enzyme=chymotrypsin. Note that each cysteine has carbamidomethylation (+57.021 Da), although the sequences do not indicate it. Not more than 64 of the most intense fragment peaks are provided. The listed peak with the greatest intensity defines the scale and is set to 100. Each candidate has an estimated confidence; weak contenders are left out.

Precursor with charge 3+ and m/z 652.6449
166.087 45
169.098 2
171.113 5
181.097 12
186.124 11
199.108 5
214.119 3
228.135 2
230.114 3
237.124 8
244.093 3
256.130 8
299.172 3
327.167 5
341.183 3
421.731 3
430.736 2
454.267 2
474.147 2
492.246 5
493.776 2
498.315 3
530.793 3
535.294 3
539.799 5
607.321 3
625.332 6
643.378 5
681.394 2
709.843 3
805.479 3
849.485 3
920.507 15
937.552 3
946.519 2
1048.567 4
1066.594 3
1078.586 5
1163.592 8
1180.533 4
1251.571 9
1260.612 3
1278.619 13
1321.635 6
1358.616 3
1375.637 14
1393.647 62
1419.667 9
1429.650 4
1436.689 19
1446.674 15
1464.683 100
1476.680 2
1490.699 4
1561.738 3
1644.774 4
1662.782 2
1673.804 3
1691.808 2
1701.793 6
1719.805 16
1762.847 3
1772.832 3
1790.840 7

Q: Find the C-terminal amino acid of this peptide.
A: That is phenylalanine (F).

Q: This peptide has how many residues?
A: Number of residues: 18.

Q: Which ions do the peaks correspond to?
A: y1 = 166.087, internal-AP = 169.098, internal-GL = 171.113, internal-PT-H2O = 181.097, a2 = 186.124, internal-PT = 199.108, b2 = 214.119, internal-TGA = 230.114, y2 = 237.124, internal-DQ = 244.093, internal-PTG = 256.130, internal-APTG = 327.167, internal-DQDD = 474.147, y5 = 492.246, b4 = 498.315, b7 = 805.479, b8 = 920.507, b9 = 1048.567, b10 = 1163.592, b11-H2O = 1260.612, b11 = 1278.619, b12-H2O = 1375.637, b12 = 1393.647, a13 = 1436.689, b13-H2O = 1446.674, b13 = 1464.683, b14 = 1561.738, b15-H2O = 1644.774, b15 = 1662.782, a16 = 1691.808, b16-H2O = 1701.793, b16 = 1719.805, a17 = 1762.847, b17-H2O = 1772.832, b17 = 1790.840

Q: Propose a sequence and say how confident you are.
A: NVKRHGLDQDDDAPTGAF (0.99)